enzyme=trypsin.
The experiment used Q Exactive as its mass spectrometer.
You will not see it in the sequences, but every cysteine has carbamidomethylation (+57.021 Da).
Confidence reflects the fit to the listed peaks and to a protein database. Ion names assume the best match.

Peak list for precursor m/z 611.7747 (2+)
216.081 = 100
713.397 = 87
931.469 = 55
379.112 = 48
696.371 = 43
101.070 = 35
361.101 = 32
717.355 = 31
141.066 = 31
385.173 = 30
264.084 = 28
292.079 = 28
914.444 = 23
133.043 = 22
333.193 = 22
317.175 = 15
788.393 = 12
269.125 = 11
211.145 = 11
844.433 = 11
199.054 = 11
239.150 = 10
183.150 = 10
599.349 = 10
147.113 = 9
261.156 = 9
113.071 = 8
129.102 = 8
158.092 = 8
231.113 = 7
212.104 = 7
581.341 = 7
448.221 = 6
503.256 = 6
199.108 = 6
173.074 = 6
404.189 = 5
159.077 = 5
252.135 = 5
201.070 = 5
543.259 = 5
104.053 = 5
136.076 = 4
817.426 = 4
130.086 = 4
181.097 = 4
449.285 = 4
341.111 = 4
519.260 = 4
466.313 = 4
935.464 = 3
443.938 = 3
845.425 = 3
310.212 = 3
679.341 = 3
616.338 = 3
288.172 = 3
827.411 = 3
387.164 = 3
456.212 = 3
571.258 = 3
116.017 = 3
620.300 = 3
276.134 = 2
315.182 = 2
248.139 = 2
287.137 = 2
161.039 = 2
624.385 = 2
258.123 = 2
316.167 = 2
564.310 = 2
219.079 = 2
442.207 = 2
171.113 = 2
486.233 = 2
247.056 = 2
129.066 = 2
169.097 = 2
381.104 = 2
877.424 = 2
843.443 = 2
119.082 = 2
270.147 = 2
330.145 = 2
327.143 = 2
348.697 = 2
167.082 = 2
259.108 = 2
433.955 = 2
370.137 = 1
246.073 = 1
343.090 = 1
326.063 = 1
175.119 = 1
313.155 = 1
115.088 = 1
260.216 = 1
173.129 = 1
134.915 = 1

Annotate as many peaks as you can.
{"y3+ +RDN": 404.189, "y4+ +V": 503.256, "y5+ +L": 616.338, "y6+ +P": 713.397, "y7+ +M": 844.433, "y8+ +S": 931.469, "b2+ +CM": 292.079, "b3+ +S": 379.112, "y3-NH3+": 387.164, "y4-NH3+": 486.233, "y6-NH3+": 696.371, "y7-NH3+": 827.411, "y8-NH3+": 914.444, "b3-H2O+": 361.101, "a1+": 133.043, "a2+": 264.084, "internal PL-CO": 183.150, "internal MS-H2O": 201.070, "internal PL": 211.145, "internal MS": 219.079, "internal PLV": 310.212, "internal PLVR": 466.313, "internal PLVRD": 581.341, "immonium M": 104.053}

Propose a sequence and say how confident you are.
CMSMPLVRDN
Estimated probability: 99%
Probable second peptide in the scan: GTQFAPTADWK/2 at m/z 611.30, with y1+ 147.113, b2+ 159.077, b3+ 287.137, y2+ 333.193, y3+ 448.221, y4+ 519.260, y6+ 717.355, y7+ 788.393, y8+ 935.464